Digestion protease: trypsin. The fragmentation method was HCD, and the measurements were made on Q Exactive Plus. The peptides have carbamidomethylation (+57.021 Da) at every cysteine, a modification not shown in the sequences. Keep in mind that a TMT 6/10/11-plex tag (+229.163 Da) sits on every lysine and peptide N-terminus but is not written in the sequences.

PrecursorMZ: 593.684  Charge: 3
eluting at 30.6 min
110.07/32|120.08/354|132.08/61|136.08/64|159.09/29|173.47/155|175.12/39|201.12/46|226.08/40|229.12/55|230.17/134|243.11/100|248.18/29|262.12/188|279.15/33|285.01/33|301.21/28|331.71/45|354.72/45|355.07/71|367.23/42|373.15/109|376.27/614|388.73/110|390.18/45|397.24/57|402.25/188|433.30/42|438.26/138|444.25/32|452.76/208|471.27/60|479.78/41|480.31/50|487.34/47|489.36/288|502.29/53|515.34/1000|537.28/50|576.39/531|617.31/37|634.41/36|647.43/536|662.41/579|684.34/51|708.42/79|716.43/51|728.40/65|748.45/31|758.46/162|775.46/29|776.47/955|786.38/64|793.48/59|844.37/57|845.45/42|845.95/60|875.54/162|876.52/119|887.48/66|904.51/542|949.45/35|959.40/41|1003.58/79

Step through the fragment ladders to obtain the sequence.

The precursor, m/z 593.684 with charge state 3+, has neutral mass 1778.030 Da.

y ions read from the C-terminal end; the starting point is water plus a proton (19.018):
y1 376.27: +357.25 = K(+229.16)
y2 489.36: +113.09 = L/I
y3 576.39: +87.03 = S
y4 647.43: +71.04 = A
y6 875.54: +228.11 = a mass that would fit D + L/I, or E + V, or M + P
Intact peptide (MH+) less the final y ion: 903.50 = unidentified residues

b ions, from the N-terminus, starting at a proton (1.007):
b2 402.25: +401.24 = a mass that would fit A + T, after taking off the terminal +229.16
b3 515.34: +113.09 = L/I
b4 662.41: +147.07 = F
b6 904.51: +242.10 = a mass that would fit N + Q
b7 1003.58: +99.07 = V

Given the precursor mass, the b ion at 1003.58 and the y ion at 647.43 break bonds that are 129.03 apart: E

So far the sequence reads [gap 401.24]LF[gap 242.10]VEASLK, with masses in place of the unread parts. Read L as L or I.

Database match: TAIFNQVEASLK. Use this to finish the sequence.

Gap 401.24 -> [TMT6plex]-TA (401.248)
Gap 242.10 -> NQ (242.102)
Whole peptide: calculated 1778.034 Da, measured 1778.030.

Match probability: 99%
Identified fragments:
120.08 → imm. F
201.12 → internal SL
229.12 → internal VE
230.17 → cleaved tag
243.11 → internal NQ
262.12 → internal FN
376.27 → y1
390.18 → internal FNQ
402.25 → b2
487.34 → a3
489.36 → y2
515.34 → b3
576.39 → y3
634.41 → a4
647.43 → y4
662.41 → b4
758.46 → y5-H2O
875.54 → y6
887.48 → b6-NH3
904.51 → b6
1003.58 → b7